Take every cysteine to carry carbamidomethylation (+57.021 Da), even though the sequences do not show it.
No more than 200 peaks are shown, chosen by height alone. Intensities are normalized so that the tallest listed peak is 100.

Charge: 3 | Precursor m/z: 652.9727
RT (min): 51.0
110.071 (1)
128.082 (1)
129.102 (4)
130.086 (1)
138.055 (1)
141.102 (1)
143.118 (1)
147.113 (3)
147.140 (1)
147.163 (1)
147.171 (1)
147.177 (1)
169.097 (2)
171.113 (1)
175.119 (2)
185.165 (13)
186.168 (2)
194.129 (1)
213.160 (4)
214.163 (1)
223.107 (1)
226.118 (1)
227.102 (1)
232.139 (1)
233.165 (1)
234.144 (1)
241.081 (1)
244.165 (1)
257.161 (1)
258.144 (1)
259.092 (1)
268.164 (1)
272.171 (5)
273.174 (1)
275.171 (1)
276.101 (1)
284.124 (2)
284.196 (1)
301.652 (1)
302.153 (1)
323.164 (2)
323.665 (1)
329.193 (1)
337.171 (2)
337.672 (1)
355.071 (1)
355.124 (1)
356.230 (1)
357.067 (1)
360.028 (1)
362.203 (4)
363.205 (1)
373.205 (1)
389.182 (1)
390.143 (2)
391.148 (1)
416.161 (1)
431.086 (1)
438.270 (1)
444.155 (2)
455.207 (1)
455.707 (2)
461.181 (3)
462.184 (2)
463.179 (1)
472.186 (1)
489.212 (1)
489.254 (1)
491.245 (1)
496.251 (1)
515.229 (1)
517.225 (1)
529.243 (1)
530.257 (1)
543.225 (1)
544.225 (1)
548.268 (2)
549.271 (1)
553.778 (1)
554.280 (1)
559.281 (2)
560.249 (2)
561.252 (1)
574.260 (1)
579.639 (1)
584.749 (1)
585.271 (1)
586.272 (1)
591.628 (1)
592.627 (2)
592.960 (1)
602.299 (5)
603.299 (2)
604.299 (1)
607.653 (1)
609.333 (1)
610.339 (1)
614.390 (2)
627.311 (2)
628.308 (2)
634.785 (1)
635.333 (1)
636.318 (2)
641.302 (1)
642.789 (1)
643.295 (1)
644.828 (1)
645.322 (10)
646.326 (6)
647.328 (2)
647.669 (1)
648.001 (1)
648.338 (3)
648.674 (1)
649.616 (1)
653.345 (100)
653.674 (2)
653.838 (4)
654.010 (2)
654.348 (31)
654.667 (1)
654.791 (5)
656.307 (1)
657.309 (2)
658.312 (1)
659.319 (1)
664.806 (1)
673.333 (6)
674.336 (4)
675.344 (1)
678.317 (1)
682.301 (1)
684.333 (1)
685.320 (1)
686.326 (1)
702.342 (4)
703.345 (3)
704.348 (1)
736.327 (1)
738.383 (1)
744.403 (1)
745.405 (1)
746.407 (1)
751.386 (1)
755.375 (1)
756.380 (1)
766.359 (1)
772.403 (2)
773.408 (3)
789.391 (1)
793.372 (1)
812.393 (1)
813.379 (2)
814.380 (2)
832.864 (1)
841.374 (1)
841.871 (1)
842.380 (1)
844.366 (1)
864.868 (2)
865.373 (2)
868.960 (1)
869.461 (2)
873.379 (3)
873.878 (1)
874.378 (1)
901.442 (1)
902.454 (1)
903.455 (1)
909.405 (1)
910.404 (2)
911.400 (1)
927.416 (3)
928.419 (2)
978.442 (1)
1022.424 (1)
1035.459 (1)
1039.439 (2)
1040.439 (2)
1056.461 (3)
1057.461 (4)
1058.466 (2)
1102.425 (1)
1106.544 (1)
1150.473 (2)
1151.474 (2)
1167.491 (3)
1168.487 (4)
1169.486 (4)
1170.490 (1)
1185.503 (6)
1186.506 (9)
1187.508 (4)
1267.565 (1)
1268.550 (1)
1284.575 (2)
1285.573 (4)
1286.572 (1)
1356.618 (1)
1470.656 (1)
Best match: VIAGM(ox)NAVEEN(-nh3)QGPGESQK
Estimated probability: 65%
Other contenders: VIAGM(ox)NAVEENQ(-nh3)GPGESQK (confidence 5%)
The fragments leave the site open.
Fragment ions for the leading candidate: 129.102 (y1-H2O), 130.086 (y1-NH3), 143.118 (internal-AV-CO), 147.113 (y1), 171.113 (internal-AV), 185.165 (a2), 186.168 (a2 iso1), 213.160 (b2), 214.163 (b2 iso1), 241.081 (internal-EE-H2O), 257.161 (y2-H2O), 258.144 (y2-NH3), 259.092 (internal-EE), 275.171 (y2), 276.101 (internal-AGM(ox)), 284.124 (internal-PGE), 284.196 (b3), 323.164 (y6(2+)), 323.665 (y6(2+) iso1), 355.124 (internal-EN(-nh3)Q), 362.203 (y3), 363.205 (y3 iso1), 389.182 (internal-IAGM(ox)), 390.143 (internal-AGM(ox)N), 391.148 (internal-AGM(ox)N iso1), 455.207 (y9-H2O(2+)), 491.245 (y4), 530.257 (y5-H2O), 548.268 (y5), 549.271 (y5 iso1), 585.271 (b6-NH3), 586.272 (b6-NH3 iso1), 602.299 (b6), 603.299 (b6 iso1), 604.299 (b6 iso2), 609.333 (b7-CH4SO), 610.339 (b7-CH4SO iso1), 627.311 (y6-H2O), 642.789 (y12(2+)), 645.322 (y6), 646.326 (y6 iso1), 647.328 (y6 iso2), 656.307 (b7-NH3), 673.333 (b7), 674.336 (b7 iso1), 675.344 (b7 iso2), 684.333 (y7-H2O), 685.320 (y7-NH3), 686.326 (y7-NH3 iso1), 702.342 (y7), 703.345 (y7 iso1), 704.348 (y7 iso2), 744.403 (a8), 745.405 (a8 iso1), 746.407 (a8 iso2), 755.375 (b8-NH3), 772.403 (b8), 812.393 (y8-H2O), 813.379 (y8-NH3), 814.380 (y8-NH3 iso1), 901.442 (b9), 909.405 (y9-H2O), 927.416 (y9), 928.419 (y9 iso1), 1039.439 (y10-NH3), 1040.439 (y10-NH3 iso1), 1056.461 (y10), 1057.461 (y10 iso1), 1058.466 (y10 iso2), 1167.491 (y11-H2O), 1168.487 (y11-H2O iso1), 1169.486 (y11-H2O iso2), 1170.490 (y11-H2O iso3), 1185.503 (y11), 1284.575 (y12), 1285.573 (y12 iso1), 1286.572 (y12 iso2)

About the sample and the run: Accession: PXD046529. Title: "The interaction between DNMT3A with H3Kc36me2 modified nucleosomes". Taxonomy: Homo sapiens. The sample: material: recombinant DNMT3A1 (1-427) in complex with H3Kc36me2 nucleosomes; treatment: EDC/sulfo-NHS cross-linking; extract: gel bands above DNMT3A1 1-427, tryptic digest. Enzyme used for proteolysis: trypsin. Instrument: Orbitrap Fusion Lumos.